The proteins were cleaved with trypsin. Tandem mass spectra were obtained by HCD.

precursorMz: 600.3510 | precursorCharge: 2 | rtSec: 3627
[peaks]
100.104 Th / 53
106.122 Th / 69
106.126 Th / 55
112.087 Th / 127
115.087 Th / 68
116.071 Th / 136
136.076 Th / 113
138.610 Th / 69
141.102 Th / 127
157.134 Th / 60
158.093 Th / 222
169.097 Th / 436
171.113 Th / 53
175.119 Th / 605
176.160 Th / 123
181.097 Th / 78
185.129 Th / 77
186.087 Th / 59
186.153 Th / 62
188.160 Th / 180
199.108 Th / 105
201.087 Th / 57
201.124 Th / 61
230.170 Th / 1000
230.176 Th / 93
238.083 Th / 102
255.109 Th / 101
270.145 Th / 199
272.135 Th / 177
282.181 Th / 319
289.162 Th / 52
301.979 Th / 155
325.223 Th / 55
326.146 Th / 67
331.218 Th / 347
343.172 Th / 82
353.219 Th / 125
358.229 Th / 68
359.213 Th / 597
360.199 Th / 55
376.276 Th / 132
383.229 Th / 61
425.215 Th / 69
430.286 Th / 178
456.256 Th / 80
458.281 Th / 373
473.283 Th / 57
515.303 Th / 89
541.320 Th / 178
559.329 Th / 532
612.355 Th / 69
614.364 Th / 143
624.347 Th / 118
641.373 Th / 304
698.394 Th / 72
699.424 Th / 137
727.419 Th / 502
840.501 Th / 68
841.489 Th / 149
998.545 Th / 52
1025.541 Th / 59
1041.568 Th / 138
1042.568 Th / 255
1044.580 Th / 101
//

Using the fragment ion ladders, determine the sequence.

Given a precursor m/z of 600.3510 and a charge of 2+, the neutral mass equals 1198.687 Da.

y series, C-terminal end first, starting from the mass of water plus a proton (19.018):
y1 175.119: +156.101 = R
y2 289.162: +114.043 = N
y3 360.199: +71.037 = A
y4 473.283: +113.084 = L/I
y6 641.373: +168.090 = maybe A + P; order not shown
y8 841.489: +200.116 = maybe L/I + S, or T + V; order not shown
From the final y ion to the whole peptide (MH+): 358.21 = E with the terminal +229.16

Take a proton (1.007) as the start and read the b series from the N-terminus:
b1 359.213: +358.206 = E with the terminal +229.16
b2 458.281: +99.068 = V
b3 559.329: +101.048 = T
b5 727.419: +168.090 = maybe A + P; order not shown
b6 840.501: +113.082 = L/I
How far from the last b ion to MH+ minus water? 341.18 = unidentified residues

Partial sequence: (tmt)-EVT(168.090 Da)LANR. Leu and Ile weigh the same, so both are written L.

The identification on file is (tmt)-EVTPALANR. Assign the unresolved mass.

The gap of 168.090 is PA, calculated 168.090.
Peptide mass: 1198.687 Da (calculated).

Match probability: 99%
Ion assignments:
y(1)	175.119
y(2)	289.162
y(3)	360.199
y(4)	473.283
y(6)	641.373
y(8)	841.489
b(1)	359.213
b(2)	458.281
b(3)	559.329
b(5)	727.419
b(6)	840.501
y(1)-17	158.093
y(2)-17	272.135
y(3)-17	343.172
y(4)-17	456.256
y(6)-17	624.347
b(3)-18	541.320
a(1)	331.218
a(2)	430.286
a(5)	699.424
int. PA-28	141.102
int. AL-28	157.134
int. PA	169.097
int. TP-28	171.113
int. TP-18	181.097
int. AL	185.129
int. AN	186.087
int. TP	199.108
int. VT	201.124
int. TPA	270.145
int. PAL	282.181
int. PALA	353.219
int. TPAL	383.229
imm. R-17	112.087
cleaved tag	230.170